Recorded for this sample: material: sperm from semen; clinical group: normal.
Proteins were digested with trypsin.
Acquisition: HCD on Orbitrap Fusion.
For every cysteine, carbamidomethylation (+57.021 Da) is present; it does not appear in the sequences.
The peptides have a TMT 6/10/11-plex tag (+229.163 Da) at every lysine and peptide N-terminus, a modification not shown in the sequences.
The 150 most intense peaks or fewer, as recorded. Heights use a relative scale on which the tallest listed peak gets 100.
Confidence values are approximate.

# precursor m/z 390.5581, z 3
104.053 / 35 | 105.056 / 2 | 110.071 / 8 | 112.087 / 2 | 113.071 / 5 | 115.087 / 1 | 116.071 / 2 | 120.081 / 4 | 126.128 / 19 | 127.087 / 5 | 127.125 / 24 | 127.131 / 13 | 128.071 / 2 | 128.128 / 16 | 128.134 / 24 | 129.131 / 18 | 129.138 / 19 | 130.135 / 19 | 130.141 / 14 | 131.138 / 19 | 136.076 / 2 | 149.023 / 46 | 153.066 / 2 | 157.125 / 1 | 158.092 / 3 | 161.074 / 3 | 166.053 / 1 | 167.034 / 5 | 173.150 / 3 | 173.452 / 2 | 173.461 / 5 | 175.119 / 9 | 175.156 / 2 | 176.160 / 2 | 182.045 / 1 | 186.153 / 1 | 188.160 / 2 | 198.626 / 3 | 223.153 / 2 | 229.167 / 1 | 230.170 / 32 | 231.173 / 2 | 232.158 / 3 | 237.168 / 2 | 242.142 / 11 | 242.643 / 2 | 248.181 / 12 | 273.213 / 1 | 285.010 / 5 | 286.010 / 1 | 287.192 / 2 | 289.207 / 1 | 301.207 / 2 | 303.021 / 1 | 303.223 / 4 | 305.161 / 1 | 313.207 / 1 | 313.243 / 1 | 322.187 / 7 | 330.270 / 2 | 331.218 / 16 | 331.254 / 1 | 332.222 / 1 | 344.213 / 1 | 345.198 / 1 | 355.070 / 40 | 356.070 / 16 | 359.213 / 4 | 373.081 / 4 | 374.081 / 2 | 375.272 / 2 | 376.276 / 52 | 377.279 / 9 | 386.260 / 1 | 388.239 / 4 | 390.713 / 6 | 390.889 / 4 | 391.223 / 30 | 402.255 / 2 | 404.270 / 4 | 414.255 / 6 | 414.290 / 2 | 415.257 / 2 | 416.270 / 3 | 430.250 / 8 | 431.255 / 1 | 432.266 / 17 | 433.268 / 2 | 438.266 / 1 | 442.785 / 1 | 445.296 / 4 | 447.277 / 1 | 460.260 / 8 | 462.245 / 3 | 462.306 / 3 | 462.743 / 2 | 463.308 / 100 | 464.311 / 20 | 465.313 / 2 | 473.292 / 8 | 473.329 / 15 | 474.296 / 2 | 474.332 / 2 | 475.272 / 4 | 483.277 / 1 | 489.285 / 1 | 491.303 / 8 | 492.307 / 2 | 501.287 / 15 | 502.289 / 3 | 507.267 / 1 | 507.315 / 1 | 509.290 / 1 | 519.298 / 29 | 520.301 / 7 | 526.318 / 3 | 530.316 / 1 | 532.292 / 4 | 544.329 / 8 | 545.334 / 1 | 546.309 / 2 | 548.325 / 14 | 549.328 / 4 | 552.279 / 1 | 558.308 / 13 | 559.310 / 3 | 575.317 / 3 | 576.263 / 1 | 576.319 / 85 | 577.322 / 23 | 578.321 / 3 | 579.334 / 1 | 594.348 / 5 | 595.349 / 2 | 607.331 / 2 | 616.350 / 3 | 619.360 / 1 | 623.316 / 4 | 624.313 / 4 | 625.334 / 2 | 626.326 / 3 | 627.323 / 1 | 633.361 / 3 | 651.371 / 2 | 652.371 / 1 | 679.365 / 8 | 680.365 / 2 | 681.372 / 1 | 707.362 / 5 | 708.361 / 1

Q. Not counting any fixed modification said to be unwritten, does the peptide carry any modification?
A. None to report.

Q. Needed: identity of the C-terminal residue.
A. The residue is lysine (K).

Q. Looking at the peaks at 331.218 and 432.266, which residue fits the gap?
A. The observed gap, 101.048, agrees with the residue mass of threonine (T), 101.048.

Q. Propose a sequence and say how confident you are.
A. TTSGMSK (confident, 98%)

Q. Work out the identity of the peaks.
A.
M immonium	104.053
M immonium isotope	105.056
reporter	126.128
reporter	127.125
reporter	127.131
reporter	128.128
reporter	128.134
reporter	129.131
reporter	129.138
reporter	130.135
reporter	130.141
reporter	131.138
y(2)-H2O²⁺	223.153
whole tag	230.170
whole tag isotope	231.173
y(2)²⁺	232.158
a(1)	303.223
b(1)	331.218
b(1) isotope	332.222
y(1)	376.276
y(1) isotope	377.279
a(2)	404.270
b(2)-H2O	414.255
b(2)-H2O isotope	415.257
b(2)	432.266
b(2) isotope	433.268
y(2)-H2O	445.296
y(2)	463.308
y(2) isotope	464.311
y(2) 2nd isotope	465.313
a(3)	491.303
a(3) isotope	492.307
b(3)-H2O	501.287
b(3)-H2O isotope	502.289
b(3)	519.298
b(3) isotope	520.301
a(4)	548.325
a(4) isotope	549.328
b(4)-H2O	558.308
b(4)-H2O isotope	559.310
b(4)	576.319
b(4) isotope	577.322
b(4) 2nd isotope	578.321
y(3)	594.348
y(3) isotope	595.349
y(4)-H2O	633.361
y(4)	651.371
y(4) isotope	652.371
a(5)	679.365
a(5) isotope	680.365
a(5) 2nd isotope	681.372
b(5)	707.362
b(5) isotope	708.361

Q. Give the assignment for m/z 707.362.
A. The annotation at m/z 707.362 is b(5), which stands for the first 5 residues (TTSGM), charge 1+.